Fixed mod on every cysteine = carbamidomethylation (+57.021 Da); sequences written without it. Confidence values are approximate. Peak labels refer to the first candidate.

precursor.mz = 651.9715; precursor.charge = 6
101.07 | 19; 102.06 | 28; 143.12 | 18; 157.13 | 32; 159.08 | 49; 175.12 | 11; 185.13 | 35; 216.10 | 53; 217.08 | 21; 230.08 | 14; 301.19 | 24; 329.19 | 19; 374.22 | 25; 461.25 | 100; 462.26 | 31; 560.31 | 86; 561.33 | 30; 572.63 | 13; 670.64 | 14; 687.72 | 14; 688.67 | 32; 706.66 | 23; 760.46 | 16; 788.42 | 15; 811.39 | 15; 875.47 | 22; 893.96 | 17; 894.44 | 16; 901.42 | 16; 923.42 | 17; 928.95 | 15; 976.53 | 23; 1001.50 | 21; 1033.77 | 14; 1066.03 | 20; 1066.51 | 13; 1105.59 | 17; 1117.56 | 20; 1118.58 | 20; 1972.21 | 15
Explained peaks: 175.12 is y1, 374.22 is y3, 461.25 is y4, 560.31 is y5, 875.47 is y8, 976.53 is y9, 159.08 is b2, 216.10 is b3, 329.19 is b4, 301.19 is a4, 101.07 is imm(Q), 102.06 is imm(E)
Call: TGGIGDSRPPSFHPHAGGGSQENLDNDTETDSLVSAQR
Confidence: tentative, 60%

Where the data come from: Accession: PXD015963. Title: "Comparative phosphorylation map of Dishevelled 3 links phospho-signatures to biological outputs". The sample originates from Homo sapiens. The study maps phosphorylation of human DVL3 induced by eight kinases (CK1ε, NEK2, PLK1, CK2α, RIPK4, PKCδ, TTBK2, Aurora A) to link phospho-signatures to function. FLAG-DVL3 was overexpressed in HEK293T cells alone (two controls per experiment) or with one kinase in three independent experiments. Immunoprecipitated DVL3 was analysed both unenriched (site occupancy) and after TiO2 phosphopeptide enrichment. Recorded for this sample: strain: HEK293T; material: cells, anti-FLAG immunoprecipitate (DVL3 gel band); genotype: FLAG-DVL3 overexpression; treatment: PKCδ co-expression; extract: TiO2 phosphopeptide enrichment. The digestion used trypsin. Instrument = LTQ Orbitrap Elite; fragmentation = HCD.